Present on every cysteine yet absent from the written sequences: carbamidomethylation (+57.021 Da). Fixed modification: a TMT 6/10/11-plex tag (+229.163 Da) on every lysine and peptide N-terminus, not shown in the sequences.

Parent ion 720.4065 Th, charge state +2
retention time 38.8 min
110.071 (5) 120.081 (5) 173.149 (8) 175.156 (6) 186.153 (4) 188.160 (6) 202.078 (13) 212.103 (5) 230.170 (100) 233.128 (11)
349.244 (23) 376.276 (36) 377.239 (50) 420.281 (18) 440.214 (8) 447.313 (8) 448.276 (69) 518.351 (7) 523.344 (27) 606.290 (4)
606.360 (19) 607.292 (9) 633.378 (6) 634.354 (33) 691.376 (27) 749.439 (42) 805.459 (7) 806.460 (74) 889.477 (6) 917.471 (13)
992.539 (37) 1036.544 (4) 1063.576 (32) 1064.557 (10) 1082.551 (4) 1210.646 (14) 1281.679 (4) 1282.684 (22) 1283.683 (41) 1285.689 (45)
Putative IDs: {"FAWGPEFK": "very high"}
PTMs: only the fixed ones | Molecular formula: C66[13C]8H104N12[15N]2O15 | Calculated mass: 1438.8015 Da | Precursor error: -2.1 ppm | Cleavages seen: 6 of 7
Peak identities: {"376.276": "y1 +K", "523.344": "y2 +F", "749.439": "y4 +PE", "806.460": "y5 +G", "992.539": "y6 +W", "1063.576": "y7 +A", "377.239": "b1 +F", "448.276": "b2 +A", "634.354": "b3 +W", "691.376": "b4 +G", "917.471": "b6 +PE", "349.244": "a1", "420.281": "a2", "606.360": "a3", "889.477": "a6", "120.081": "imm(F)", "230.170": "intact tag"}

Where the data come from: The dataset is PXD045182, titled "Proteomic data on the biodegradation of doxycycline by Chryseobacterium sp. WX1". Sampled organism(s): Chryseobacterium sp. P567. Sample conditions: strain: WX1; material: cells; time: 24 h; medium: doxycycline degradation medium. Proteolysis: trypsin. The peptide ions were fragmented by HCD; the mass spectrometer was Orbitrap Exploris 480.